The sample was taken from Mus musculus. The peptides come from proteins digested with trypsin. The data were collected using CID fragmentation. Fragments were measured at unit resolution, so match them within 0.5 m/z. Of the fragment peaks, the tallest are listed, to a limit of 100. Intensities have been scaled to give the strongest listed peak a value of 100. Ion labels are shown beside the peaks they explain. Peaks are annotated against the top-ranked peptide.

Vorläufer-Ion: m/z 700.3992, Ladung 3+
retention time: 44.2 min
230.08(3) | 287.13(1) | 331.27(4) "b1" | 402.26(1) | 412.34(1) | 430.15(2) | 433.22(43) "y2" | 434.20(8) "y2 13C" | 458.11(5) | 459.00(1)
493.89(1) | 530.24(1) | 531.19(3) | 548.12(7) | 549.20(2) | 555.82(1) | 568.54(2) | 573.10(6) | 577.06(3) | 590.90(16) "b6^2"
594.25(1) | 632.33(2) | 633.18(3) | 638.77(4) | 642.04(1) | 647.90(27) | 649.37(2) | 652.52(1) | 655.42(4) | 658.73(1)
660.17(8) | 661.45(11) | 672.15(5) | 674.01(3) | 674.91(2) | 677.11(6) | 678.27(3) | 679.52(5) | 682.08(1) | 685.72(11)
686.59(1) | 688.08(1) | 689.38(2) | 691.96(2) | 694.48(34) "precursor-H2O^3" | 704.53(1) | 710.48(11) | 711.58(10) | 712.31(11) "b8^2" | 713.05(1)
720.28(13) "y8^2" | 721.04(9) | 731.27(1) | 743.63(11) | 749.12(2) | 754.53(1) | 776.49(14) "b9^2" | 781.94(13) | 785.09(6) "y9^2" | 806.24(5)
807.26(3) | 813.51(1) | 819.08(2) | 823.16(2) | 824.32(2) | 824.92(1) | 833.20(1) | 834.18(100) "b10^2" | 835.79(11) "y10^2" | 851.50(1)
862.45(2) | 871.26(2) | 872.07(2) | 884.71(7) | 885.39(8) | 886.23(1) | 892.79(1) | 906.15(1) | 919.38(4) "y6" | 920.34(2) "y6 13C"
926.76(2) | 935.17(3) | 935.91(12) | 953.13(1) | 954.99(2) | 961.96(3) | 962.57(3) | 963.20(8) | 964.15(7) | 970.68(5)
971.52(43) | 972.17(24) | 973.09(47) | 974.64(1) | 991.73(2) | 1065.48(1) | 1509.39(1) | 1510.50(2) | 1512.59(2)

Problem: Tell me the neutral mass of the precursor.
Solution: By the relation M = (m/z − 1.00728) × 3, M is 2098.176 Da.

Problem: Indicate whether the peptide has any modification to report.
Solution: Yes, it is modified: a TMT 6/10/11-plex tag on the N-terminus, a TMT 6/10/11-plex tag on K6 and a TMT 6/10/11-plex tag on K12.

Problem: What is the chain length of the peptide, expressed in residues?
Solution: 12 residues in total.

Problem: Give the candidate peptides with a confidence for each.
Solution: [+229.1629]-TVTEYK[+229.1629]IEEDGK[+229.1629], 0.99

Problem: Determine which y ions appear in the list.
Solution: y2, y6, y8, y9 and y10.

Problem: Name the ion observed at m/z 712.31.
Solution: The ion at m/z 712.31 is b8^2, corresponding to the first 8 residues (TVTEYKIE), charge 2+.

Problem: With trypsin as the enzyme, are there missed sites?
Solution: Yes; the enzyme missed 1, after K6.